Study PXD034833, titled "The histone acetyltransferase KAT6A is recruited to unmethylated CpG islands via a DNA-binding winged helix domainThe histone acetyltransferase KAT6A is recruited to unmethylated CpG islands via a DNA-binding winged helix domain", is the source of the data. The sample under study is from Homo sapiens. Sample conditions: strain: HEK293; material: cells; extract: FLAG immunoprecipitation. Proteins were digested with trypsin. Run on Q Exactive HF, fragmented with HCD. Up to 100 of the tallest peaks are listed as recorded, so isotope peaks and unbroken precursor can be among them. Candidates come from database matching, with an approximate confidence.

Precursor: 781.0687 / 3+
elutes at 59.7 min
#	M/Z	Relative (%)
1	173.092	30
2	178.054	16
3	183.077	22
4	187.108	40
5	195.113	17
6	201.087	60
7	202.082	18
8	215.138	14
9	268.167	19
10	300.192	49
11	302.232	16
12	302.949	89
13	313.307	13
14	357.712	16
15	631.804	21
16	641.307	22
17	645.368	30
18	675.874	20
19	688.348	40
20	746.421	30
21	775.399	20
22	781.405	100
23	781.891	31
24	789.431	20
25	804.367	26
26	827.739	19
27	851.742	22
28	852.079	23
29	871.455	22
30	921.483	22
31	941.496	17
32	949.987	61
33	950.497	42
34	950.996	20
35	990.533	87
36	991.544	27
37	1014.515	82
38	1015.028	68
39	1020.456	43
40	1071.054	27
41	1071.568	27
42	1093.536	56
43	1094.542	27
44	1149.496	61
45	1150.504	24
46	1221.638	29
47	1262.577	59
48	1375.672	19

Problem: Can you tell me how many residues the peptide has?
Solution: 21 residues.

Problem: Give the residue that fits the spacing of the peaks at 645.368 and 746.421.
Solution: Difference 101.053, in line with threonine (T) (residue mass 101.048).

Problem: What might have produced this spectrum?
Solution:
1. EAIEGTYIDKKCPFTGNVSIR | 0.99

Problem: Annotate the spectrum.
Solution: 173.092 (a2) | 183.077 (b2-18) | 187.108 (int VS) | 201.087 (b2) | 300.192 (int VSI) | 645.368 (y6) | 746.421 (y7) | 775.399 (precursor-17^3+) | 789.431 (y14^2+) | 921.483 (y16^2+) | 941.496 (y17-17^2+) | 949.987 (y17^2+) | 950.497 (y17^2+ M+1) | 950.996 (y17^2+ M+2) | 990.533 (y9) | 991.544 (y9 M+1) | 1014.515 (y18^2+) | 1071.054 (y19^2+) | 1093.536 (y10) | 1094.542 (y10 M+1) | 1221.638 (y11)

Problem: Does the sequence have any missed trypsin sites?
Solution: Yes: after K10 and K11 (2 in all).

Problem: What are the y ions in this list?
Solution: y6, y7, y9, y10, y11, y14, y16, y17, y18 and y19.